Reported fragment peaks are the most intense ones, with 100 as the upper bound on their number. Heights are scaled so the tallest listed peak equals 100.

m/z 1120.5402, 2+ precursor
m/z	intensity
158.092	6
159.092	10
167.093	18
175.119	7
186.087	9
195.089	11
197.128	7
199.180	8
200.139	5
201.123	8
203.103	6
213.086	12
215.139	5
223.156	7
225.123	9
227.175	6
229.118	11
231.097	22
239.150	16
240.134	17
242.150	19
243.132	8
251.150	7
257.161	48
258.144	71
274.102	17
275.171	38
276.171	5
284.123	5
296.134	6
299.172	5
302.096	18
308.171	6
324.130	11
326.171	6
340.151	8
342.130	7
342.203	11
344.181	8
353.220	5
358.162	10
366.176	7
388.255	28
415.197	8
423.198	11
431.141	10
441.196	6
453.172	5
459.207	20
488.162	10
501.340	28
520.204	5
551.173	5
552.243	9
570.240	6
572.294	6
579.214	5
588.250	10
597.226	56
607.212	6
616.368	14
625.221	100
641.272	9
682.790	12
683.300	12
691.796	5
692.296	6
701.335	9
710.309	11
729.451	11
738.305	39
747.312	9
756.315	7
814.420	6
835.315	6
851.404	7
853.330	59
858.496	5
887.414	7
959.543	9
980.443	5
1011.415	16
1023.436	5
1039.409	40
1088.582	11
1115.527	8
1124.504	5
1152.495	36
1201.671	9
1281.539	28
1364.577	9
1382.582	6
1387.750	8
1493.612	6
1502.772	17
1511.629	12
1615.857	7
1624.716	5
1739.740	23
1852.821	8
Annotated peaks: Imm-W = 159.092; GH-CO internal = 167.093; GH internal = 195.089; LI-CO internal = 199.180; ID-CO internal = 201.123; ET-CO internal = 203.103; ET-H2O internal = 213.086; LE-CO internal = 215.139; HI-CO internal = 223.156; LE-H2O internal = 225.123; LI internal = 227.175; ID internal = 229.118; ET internal = 231.097; IQ internal = 242.150; LE internal = 243.132; HI internal = 251.150; y2-H2O = 257.161; y2-NH3 = 258.144; a2 = 274.102; y2 = 275.171; b2 = 302.096; GHI internal = 308.171; EGH internal = 324.130; LET-H2O internal = 326.171; ELD-H2O internal = 340.151; LDL internal = 342.203; LET internal = 344.181; ELD internal = 358.162; HID internal = 366.176; y3 = 388.255; IDW internal = 415.197; GHID internal = 423.198; b3 = 431.141; EEGH internal = 453.172; TELD internal = 459.207; b4 = 488.162; y4 = 501.340; a5 = 597.226; b5-H2O = 607.212; y5 = 616.368; b5 = 625.221; b10++ = 641.272; b11-H2O++ = 682.790; b11++ = 691.796; b11++ iso1 = 692.296; a6 = 710.309; y6 = 729.451; b6 = 738.305; b12-H2O++ = 747.312; b12++ = 756.315; b7-H2O = 835.315; b7 = 853.330; y7 = 858.496; y8 = 959.543; a8 = 1011.415; b8 = 1039.409; y9 = 1088.582; a9 = 1124.504; b9 = 1152.495; y10 = 1201.671; b10 = 1281.539; b11-H2O = 1364.577; b11 = 1382.582; y11 = 1387.750; b12-H2O = 1493.612; y12 = 1502.772; b12 = 1511.629; y13 = 1615.857; b13 = 1624.716; b14 = 1739.740; b15 = 1852.821
Suggested sequence: (cam)-DEEGHIDWLETELDLIQK (uncertain); else DE(cam)EGHIDWLETELDLIQK (outside chance); else D(cam)EEGHIDWLETELDLIQK (outside chance)
The site of the modification is ambiguous.

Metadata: Source species: Escherichia coli. Protease for the digest: trypsin. The measurements used Q Exactive as the mass spectrometer and HCD for fragmentation.